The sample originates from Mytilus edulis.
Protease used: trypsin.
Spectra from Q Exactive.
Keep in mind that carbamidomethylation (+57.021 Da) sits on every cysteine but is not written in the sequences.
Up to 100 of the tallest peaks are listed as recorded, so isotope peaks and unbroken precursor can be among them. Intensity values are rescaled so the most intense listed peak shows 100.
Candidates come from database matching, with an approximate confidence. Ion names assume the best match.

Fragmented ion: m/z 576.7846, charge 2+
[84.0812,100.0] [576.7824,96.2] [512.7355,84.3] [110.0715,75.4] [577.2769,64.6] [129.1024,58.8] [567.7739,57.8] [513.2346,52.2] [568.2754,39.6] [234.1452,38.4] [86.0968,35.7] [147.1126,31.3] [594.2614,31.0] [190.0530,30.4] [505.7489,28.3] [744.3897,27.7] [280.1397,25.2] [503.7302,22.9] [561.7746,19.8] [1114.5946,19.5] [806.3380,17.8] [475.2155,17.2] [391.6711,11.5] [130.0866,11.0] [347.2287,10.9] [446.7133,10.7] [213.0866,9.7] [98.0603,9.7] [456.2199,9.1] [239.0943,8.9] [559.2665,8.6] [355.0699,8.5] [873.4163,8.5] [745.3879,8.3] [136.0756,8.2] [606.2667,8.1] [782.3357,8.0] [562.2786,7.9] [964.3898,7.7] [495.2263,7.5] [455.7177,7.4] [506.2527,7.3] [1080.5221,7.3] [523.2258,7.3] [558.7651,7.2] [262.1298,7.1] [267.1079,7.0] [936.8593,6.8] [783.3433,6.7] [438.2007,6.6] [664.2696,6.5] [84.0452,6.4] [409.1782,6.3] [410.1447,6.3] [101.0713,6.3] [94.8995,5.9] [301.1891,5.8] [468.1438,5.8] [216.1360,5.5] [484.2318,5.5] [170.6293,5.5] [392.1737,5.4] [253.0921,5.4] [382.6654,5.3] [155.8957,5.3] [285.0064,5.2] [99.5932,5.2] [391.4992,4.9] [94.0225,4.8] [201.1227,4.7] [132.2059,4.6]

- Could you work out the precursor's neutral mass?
  The calculation (m/z − 1.00728) × 2 returns 1151.555 Da.

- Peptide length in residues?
  Length: 11 residues.

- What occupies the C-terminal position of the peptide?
  The residue is lysine (K).

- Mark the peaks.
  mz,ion
84.08,immonium K-NH3
576.78,prec^2
110.07,immonium H
129.10,y1-H2O
567.77,prec-H2O^2
568.28,prec-H2O^2 M+1
234.15,y2
86.10,immonium L/I
147.11,y1
594.26,b6
505.75,y9^2
744.39,y7
280.14,b3
503.73,b10^2
806.34,b8
130.09,y1-NH3
347.23,y3
213.09,internal PD
873.42,y8
745.39,y7 M+1
495.23,b10-NH3^2
506.25,y9^2 M+1
523.23,b5
262.13,b3-H2O
267.11,internal HE
84.05,immonium E-H2O
409.18,b4
216.14,y2-H2O
201.12,internal IS

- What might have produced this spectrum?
  AAHENAPDISK, 0.99

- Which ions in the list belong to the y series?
  y1, y2, y3, y7, y8 and y9.

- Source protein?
  CPE (MEDL_12590, A0A8S3QRX8), residues 44 to 54 (shared; other genes: 1).

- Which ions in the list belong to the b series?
  b3, b4, b5, b6, b8 and b10.